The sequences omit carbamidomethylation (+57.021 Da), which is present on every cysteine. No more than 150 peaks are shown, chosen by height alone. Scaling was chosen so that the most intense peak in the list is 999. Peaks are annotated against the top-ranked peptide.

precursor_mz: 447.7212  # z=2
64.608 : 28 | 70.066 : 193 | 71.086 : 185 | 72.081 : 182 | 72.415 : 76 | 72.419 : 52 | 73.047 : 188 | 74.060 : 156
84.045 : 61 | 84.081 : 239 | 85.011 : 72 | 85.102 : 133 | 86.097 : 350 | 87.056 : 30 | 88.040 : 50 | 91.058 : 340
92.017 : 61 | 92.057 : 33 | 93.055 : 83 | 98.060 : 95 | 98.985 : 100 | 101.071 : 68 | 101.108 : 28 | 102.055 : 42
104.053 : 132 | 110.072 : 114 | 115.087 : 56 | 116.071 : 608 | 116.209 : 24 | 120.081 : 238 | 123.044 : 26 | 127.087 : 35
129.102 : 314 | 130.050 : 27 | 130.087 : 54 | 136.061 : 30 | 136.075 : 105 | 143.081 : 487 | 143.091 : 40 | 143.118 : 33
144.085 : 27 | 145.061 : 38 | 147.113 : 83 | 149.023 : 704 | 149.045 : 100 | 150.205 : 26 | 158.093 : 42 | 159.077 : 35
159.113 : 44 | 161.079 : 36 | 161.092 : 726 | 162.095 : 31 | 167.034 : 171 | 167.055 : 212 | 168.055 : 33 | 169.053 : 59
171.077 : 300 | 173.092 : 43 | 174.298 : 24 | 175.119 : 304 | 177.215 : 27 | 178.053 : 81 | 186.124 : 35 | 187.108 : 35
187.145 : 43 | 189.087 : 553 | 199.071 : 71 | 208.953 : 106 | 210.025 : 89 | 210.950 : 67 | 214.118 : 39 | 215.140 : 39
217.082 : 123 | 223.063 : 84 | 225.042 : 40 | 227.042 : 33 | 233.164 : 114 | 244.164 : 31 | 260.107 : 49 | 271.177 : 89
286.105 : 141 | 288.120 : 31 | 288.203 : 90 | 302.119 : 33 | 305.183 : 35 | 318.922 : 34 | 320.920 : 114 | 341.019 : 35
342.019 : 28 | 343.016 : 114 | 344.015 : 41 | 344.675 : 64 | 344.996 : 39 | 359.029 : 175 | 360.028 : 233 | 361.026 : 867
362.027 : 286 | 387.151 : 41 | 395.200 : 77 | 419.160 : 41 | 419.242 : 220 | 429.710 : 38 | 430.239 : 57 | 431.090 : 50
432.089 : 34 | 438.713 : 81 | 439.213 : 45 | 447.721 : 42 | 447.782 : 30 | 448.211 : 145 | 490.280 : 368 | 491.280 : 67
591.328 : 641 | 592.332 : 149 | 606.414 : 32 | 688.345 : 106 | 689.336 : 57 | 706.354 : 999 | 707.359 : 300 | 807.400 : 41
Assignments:
| m/z | ion |
|---|---|
| 74.060 | imm T |
| 86.097 | imm L/I |
| 88.040 | imm D |
| 104.053 | imm M |
| 158.093 | y1-NH3 |
| 161.092 | a2 |
| 162.095 | a2 13C |
| 171.077 | b2-H2O |
| 175.119 | y1 |
| 189.087 | b2 |
| 271.177 | y2-NH3 |
| 286.105 | b3-H2O |
| 288.120 | DTA internal |
| 288.203 | y2 |
| 344.675 | y6-H2O 2+ |
| 387.151 | b4-H2O |
| 395.200 | y7-H2O 2+ |
| 419.160 | DTAM internal |
| 419.242 | y3 |
| 438.713 | prec-H2O 2+ |
| 439.213 | prec-H2O 2+ 13C |
| 447.721 | prec 2+ |
| 490.280 | y4 |
| 491.280 | y4 13C |
| 591.328 | y5 |
| 592.332 | y5 13C |
| 688.345 | y6-H2O |
| 706.354 | y6 |
| 707.359 | y6 13C |
| 807.400 | y7 |
Candidate: STDTAMLR - firm
Modified residues: none; Bonds covered: 7 of 7; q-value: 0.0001; Precursor neutral mass: 893.428 Da; Order not shown by the fragments: none

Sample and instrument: Source species: Drosophila melanogaster. Sample conditions: material: whole adult flies; extract: anti-GFP immunoprecipitate. Protein cleavage by trypsin. The mass spectrometer used for acquisition was Q Exactive.